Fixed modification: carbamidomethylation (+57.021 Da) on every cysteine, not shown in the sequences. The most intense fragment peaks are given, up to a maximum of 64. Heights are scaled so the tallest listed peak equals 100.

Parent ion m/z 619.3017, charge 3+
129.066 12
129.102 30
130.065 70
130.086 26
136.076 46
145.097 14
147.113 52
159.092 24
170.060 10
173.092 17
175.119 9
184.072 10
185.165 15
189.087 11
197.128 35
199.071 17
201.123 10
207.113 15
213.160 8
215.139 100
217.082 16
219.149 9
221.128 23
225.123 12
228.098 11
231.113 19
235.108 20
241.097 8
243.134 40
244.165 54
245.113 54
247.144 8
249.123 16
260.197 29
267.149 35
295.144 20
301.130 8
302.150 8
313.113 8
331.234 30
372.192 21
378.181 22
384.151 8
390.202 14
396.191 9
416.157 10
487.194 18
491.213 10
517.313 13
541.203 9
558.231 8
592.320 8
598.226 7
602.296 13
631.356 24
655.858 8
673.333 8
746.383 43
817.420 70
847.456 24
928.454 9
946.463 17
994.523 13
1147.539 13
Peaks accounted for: 129.102 = y1-H2O+; 130.086 = y1-NH3+; 147.113 = y1+; 159.092 = W immonium; 215.139 = a2+; 225.123 = b2-H2O+; 243.134 = b2+; 260.197 = y2+; 331.234 = y3+; 372.192 = b3-H2O+; 378.181 = int. FFT-H2O; 390.202 = b3+; 396.191 = int. FFT; 416.157 = int. DNW; 487.194 = int. ADNW; 517.313 = y4+; 631.356 = y5+; 746.383 = y6+; 817.420 = y7+; 928.454 = y8-H2O+; 946.463 = y8+; 1147.539 = y11+
Sequence: EIFFTAGGSEADNWALK
P(correct): 0.99
Modifications: none
Chemical formula: C85H122N20O27
Calculated mass: 1854.8788 Da
Error: +2.4 ppm
Matched intensity: 46%
Backbone bonds with an ion: 11 of 16
From protein: Cysteine desulfurase IscS (iscS, A0A1H2SK07)
Residues: 65-81
Organism: Tepidimicrobium xylanilyticum
Measured neutral mass: 1854.883 Da

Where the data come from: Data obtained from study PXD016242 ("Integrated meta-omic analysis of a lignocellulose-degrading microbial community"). Sample details: organism: SEM1b microbial consortium (Ruminiclostridium thermocellum, Coprothermobacter proteolyticus, Methanothermobacter thermautotrophicus and others); material: cells from culture; medium: spruce cellulose medium; time: 23 h. Enzyme used for proteolysis: trypsin. Fragmentation: HCD; instrument: Q Exactive.